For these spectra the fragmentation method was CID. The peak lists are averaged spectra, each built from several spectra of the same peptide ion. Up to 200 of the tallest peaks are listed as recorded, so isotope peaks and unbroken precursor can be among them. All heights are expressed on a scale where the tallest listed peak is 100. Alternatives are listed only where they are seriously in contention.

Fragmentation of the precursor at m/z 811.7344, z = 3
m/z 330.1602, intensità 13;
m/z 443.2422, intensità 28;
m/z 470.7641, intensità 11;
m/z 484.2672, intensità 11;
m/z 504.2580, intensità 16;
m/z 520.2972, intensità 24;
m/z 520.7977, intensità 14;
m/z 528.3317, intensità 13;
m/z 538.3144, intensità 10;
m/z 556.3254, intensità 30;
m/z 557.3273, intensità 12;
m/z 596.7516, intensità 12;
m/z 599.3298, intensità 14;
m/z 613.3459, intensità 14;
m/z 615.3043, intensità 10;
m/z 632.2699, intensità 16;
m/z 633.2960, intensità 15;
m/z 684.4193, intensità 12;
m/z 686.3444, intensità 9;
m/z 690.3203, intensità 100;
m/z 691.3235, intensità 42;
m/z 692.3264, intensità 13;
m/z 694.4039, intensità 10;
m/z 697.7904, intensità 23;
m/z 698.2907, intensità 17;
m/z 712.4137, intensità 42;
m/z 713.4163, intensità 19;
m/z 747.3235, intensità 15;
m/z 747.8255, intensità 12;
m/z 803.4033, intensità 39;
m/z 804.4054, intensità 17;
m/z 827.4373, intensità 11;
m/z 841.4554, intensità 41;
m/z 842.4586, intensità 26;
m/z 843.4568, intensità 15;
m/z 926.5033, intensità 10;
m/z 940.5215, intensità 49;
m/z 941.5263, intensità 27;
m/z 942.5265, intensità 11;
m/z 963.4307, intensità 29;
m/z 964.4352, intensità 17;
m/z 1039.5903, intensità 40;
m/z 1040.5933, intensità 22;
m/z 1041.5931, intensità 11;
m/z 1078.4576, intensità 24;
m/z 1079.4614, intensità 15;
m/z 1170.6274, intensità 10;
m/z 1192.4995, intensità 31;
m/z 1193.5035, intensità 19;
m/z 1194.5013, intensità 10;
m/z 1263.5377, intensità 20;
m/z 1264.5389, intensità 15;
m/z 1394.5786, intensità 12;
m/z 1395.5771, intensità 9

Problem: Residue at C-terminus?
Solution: Lysine, i.e. K.

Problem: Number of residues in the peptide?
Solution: 22 residues long.

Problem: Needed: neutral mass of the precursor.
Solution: In daltons, 2432.181, from (m/z − 1.00728) × 3.

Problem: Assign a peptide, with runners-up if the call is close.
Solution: {"LSELLGVEVVMANDC[Carbamidomethyl]IGEEVEK": 0.99}

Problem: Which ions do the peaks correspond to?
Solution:
- 330.1602: b3
- 443.2422: b4
- 504.2580: y4
- 528.3317: a5
- 538.3144: b5-H2O
- 556.3254: b5
- 557.3273: b5 13C
- 596.7516: y10^2
- 613.3459: b6
- 632.2699: y11^2
- 633.2960: y5
- 684.4193: a7
- 690.3203: y6
- 691.3235: y6 13C
- 692.3264: y6 13C2
- 694.4039: b7-H2O
- 697.7904: y12^2
- 698.2907: y12^2 13C
- 712.4137: b7
- 713.4163: b7 13C
- 747.3235: y13^2
- 747.8255: y13^2 13C
- 803.4033: y7
- 804.4054: y7 13C
- 841.4554: b8
- 842.4586: b8 13C
- 843.4568: b8 13C2
- 940.5215: b9
- 941.5263: b9 13C
- 942.5265: b9 13C2
- 963.4307: y8
- 964.4352: y8 13C
- 1039.5903: b10
- 1040.5933: b10 13C
- 1041.5931: b10 13C2
- 1078.4576: y9
- 1079.4614: y9 13C
- 1170.6274: b11
- 1192.4995: y10
- 1193.5035: y10 13C
- 1194.5013: y10 13C2
- 1263.5377: y11
- 1264.5389: y11 13C
- 1394.5786: y12
- 1395.5771: y12 13C

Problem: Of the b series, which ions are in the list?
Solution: b3, b4, b5, b6, b7, b8, b9, b10 and b11.